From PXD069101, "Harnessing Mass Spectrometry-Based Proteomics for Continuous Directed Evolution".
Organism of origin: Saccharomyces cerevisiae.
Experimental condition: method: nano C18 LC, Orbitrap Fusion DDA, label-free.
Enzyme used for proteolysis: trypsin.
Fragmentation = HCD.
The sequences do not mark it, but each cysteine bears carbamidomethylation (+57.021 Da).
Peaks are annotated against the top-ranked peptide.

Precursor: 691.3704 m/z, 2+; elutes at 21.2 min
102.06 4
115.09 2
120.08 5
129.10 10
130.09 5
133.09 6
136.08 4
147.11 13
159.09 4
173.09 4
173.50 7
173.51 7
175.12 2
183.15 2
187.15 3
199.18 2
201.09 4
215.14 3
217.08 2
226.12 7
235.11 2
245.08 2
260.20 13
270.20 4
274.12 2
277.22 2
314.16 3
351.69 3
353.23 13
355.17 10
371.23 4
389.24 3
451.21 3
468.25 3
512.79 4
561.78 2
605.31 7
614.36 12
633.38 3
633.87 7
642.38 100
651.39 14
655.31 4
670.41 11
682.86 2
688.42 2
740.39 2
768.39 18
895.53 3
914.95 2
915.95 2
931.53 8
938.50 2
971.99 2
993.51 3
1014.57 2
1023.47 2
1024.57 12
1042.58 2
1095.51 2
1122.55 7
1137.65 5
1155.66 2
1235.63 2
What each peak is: 147.11 y_1 +K, 260.20 y_2 +I, 389.24 y_3 +E, 614.36 y_5 +PQ, 931.53 y_8 +GFL, 270.20 b_2 +RL, 451.21 b_3 +T(+79.97), 655.31 b_5 +GF, 768.39 b_6 +L, 993.51 b_8 +PQ, 1122.55 b_9 +E, 561.78 b_9(2+), 1235.63 b_10 +I, 129.10 y_1-H2O, 130.09 y_1-NH3, 371.23 y_3-H2O, 1014.57 y_9-H3PO4, 353.23 b_3-H3PO4, 670.41 b_6-H3PO4, 895.53 b_8-H3PO4, 1024.57 b_9-H3PO4, 512.79 b_9-H3PO4(2+), 1137.65 b_10-H3PO4, 740.39 a_6, 642.38 precursor-H3PO4(2+), 682.86 precursor-NH3(2+), 226.12 internal-PQ, 355.17 internal-PQE, 468.25 internal-LPQE, 102.06 Imm-E, 120.08 Imm-F
Potential peptides:
#1 RLT(+79.97)GFLPQEIK (99%)
Modifications: phosphorylation on T3
Chemical formula: C60H101N16O19P
Monoisotopic mass: 1380.7167 Da
Precursor error: +6.9 ppm
Explained intensity: 72%
Measured neutral mass: 1380.726 Da
Stretches of unproven order: R1-L2, G4-F5, P7-Q8